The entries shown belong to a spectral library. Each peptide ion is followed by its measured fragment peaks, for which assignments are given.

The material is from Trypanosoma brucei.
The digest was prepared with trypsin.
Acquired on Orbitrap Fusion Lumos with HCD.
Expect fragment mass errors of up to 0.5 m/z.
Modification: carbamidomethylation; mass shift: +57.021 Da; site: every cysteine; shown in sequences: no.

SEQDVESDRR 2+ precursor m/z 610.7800
112.07 7
122.05 6
129.07 16
148.99 10
166.22 6
167.06 6
171.10 4
175.11 26 y1
189.07 14 a2
217.13 16 b2
221.07 24
222.08 8
223.15 7
225.09 7
226.08 13
227.09 7
229.08 4
239.10 8
240.12 6
244.12 13
267.20 7
281.05 11
282.01 4
285.00 15
296.08 5
297.16 4
298.28 7
299.10 17
300.08 5
313.23 11 y2-H2O
314.21 9
331.26 47 y2
332.22 8
343.12 4
345.09 10 b3
355.07 100
356.10 33
372.30 5
373.17 6
381.36 73 y6^2
401.21 4
415.05 12
418.99 9
427.26 5
429.30 4 y3-NH3
438.55 6
442.07 5
453.19 4
460.15 22 b4
461.13 5 b4 iso1
461.97 4
472.33 5
473.32 7
484.19 5
485.27 8
489.10 7
490.05 5
491.12 7
492.01 6
494.02 15
494.87 7
496.10 7
497.24 9
498.36 5
500.31 4
502.96 33 y8^2
506.42 4
515.32 5
516.27 12 y4-NH3
517.14 4 y4-NH3 iso1
524.19 5
526.31 4
531.26 5
532.67 6
533.28 8 y4
540.18 14
541.33 6
545.01 4
546.28 4
558.46 4
559.33 8 b5
580.92 5
584.07 5
587.16 6
593.26 12
594.20 5
601.77 11 precursor-H2O^2
602.45 14
645.37 15 y5-NH3
646.24 4 y5-NH3 iso1
662.43 5 y5
744.43 8 y6-NH3
859.42 11 y7-NH3
860.39 6 y7-NH3 iso1
876.44 4 y7
970.53 5
987.54 6 y8-NH3
1046.55 5 b9
1064.53 11
1065.46 4
Confidence: near certain, 99%